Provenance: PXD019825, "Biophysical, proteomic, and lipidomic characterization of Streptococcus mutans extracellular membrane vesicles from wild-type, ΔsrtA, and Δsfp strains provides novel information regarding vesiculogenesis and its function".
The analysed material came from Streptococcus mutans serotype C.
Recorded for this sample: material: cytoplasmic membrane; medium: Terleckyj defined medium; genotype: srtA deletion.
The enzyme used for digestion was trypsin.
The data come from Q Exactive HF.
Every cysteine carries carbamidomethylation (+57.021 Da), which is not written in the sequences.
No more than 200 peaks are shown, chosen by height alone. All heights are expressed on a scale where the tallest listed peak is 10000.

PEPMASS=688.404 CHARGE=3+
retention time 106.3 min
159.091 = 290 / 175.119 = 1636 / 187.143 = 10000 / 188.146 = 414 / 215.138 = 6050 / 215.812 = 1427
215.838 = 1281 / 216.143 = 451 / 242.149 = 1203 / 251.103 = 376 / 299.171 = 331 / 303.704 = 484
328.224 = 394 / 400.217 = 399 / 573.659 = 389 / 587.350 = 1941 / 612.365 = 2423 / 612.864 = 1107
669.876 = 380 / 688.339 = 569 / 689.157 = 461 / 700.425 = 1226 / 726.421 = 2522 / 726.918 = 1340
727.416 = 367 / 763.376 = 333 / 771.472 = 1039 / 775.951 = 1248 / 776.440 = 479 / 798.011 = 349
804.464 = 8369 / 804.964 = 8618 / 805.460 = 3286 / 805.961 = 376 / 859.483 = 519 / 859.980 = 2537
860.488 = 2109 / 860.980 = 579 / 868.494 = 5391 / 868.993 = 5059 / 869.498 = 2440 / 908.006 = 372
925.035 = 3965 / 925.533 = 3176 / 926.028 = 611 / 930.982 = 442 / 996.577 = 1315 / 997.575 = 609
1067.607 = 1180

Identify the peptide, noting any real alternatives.
TLIQGVLDRAPQALGILER
Probability correct: 99%
Next best: nothing close

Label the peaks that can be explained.
175.119 [y1 +R]; 587.350 [y5]; 700.425 [y6 +L]; 771.472 [y7 +A]; 669.876 [y12^2+]; 726.421 [y13^2+ +L]; 775.951 [y14^2+ +V]; 804.464 [y15^2+ +G]; 868.494 [y16^2+ +Q]; 925.035 [y17^2+ +I]; 215.138 [b2 +TL]; 328.224 [b3 +I]; 612.365 [b6 +QGV]; 996.577 [b9 +LDR]; 1067.607 [b10 +A]; 400.217 [y3-NH3]; 859.483 [y16-H2O^2+]; 859.980 [y16-NH3^2+]; 187.143 [a2]; 242.149 [int IQ]; 299.171 [int IQG]; 188.146 [a2 isotope]; 216.143 [b2 isotope]; 726.918 [y13^2+ isotope]; 727.416 [y13^2+ 2nd isotope]; 804.964 [y15^2+ isotope]; 805.460 [y15^2+ 2nd isotope]; 805.961 [y15^2+ 3rd isotope]; 860.488 [y16-NH3^2+ isotope]; 868.993 [y16^2+ isotope]; 869.498 [y16^2+ 2nd isotope]; 925.533 [y17^2+ isotope]; 926.028 [y17^2+ 2nd isotope]; 997.575 [b9 isotope]

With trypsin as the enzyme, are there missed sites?
After R9; 1 in total.

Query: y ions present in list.
y1, y5, y6, y7, y12, y13, y14, y15, y16 and y17.

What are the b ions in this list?
b2, b3, b6, b9 and b10.

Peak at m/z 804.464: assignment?
At m/z 804.464: y15^2+, corresponding to the last 15 residues (GVLDRAPQALGILER), charge 2+.